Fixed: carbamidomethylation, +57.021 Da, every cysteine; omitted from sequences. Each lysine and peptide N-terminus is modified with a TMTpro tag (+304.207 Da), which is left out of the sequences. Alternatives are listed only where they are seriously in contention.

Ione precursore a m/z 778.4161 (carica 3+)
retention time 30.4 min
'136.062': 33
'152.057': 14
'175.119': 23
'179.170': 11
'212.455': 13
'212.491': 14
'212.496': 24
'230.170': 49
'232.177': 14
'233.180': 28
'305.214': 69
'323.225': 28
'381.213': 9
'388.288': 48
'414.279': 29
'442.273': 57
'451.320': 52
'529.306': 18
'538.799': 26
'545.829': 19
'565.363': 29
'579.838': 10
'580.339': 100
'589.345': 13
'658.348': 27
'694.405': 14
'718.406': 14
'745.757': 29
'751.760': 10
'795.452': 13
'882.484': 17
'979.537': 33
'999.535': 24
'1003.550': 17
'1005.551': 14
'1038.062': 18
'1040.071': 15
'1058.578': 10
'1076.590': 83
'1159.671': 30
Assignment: HSEKS[Phospho]PPSTENK
ID confidence: secure
Calculated mass: 2332.2246 Da
Matched intensity: 60%
Backbone bonds with an ion: 11 of 11
Source protein: UPF0547 protein C16orf87 homolog (Q9CR55)
Ions assigned: 305.214 -> intact tag, 414.279 -> a1, 442.273 -> b1, 451.320 -> y1, 529.306 -> b2, 538.799 -> y7^2, 545.829 -> b4^2, 565.363 -> y2, 580.339 -> b5-H3PO4^2, 658.348 -> b3, 694.405 -> y3, 745.757 -> precursor-H3PO4^3, 795.452 -> y4, 882.484 -> y5, 979.537 -> y6, 1058.578 -> y7-H2O, 1076.590 -> y7, 1159.671 -> b5-H3PO4

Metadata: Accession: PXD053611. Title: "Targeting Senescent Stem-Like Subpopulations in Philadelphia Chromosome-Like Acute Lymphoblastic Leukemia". Material from Mus musculus was analysed. Experimental condition: run type: fraction series; material: leukemia cells from xenograft; health: CRLF2-rearranged Ph-like B-cell acute lymphoblastic leukemia; treatment: ruxolitinib in vivo; extract: TiO2 phosphopeptide enrichment; mixed channels: ruxolitinib 0, 3, 7, 28, 56 days in two xenograft models; fraction: 16. The enzyme used for digestion was trypsin. Instrument and fragmentation method: Q Exactive HF, HCD.